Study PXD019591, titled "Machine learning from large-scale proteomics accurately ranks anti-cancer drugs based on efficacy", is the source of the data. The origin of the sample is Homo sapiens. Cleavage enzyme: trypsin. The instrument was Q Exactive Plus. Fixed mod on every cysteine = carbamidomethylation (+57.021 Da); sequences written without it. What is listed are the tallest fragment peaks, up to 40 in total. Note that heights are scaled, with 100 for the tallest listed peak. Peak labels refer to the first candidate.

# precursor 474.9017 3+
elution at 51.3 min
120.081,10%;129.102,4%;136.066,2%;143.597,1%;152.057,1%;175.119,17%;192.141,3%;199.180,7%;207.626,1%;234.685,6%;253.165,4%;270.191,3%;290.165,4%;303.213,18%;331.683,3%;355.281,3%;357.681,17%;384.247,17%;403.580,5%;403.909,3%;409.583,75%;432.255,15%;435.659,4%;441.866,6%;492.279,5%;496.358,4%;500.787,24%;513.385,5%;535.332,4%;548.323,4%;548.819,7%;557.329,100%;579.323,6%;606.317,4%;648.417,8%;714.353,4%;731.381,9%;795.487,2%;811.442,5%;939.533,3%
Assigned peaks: [(175.119, "y1"), (303.213, "y2"), (432.255, "y3"), (579.323, "y4"), (290.165, "y4++"), (192.141, "b3++"), (496.358, "b4"), (143.597, "y2-NH3++"), (207.626, "y3-H2O++"), (331.683, "y5-H3PO4++"), (606.317, "y9-H3PO4++"), (199.180, "a2"), (355.281, "a3"), (120.081, "immonium F")]
Best hit: ILRLS[Phospho]T[Phospho]FEKR
Estimated confidence: very high, 98%
Formula: C57H101N17O21P2
Calculated monoisotopic mass: 1421.6833 Da
Error: -0.0 ppm
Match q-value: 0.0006
Source protein: Serine/threonine-protein kinase 10 (STK10, O94804)
Position in protein: 9-18
Taxon: Homo sapiens